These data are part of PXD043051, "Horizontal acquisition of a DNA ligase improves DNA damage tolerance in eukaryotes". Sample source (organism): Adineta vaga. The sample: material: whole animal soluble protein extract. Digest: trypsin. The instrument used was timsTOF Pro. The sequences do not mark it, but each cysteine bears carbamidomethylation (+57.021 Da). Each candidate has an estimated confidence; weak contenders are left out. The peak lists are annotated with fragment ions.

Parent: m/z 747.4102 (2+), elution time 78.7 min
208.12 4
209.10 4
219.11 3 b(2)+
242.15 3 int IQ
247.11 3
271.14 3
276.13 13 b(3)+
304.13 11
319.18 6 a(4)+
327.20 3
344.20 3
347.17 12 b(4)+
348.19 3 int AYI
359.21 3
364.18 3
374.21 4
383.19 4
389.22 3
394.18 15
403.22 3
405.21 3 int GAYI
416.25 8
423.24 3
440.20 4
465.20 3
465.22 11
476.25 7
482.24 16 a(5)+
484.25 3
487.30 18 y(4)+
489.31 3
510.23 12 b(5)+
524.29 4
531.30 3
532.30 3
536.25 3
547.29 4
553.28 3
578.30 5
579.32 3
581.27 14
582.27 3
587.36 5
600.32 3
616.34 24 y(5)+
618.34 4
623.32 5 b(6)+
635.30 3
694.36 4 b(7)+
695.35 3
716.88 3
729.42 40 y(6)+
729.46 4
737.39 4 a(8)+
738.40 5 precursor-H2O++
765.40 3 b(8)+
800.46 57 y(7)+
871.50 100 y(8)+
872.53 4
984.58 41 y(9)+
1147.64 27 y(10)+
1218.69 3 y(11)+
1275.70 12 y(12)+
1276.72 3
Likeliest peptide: AFGAYIAAIEAIQR
Probability: 99%
PTMs: none
Molecular formula: C69H108N18O19
Calculated monoisotopic mass: 1492.8038 Da
Precursor error: +1.4 ppm
Intensity explained: 69%
Bonds covered: 9 of 13
Measured neutral mass: 1492.806 Da
Order not shown by the fragments: A1-F2, A11-R14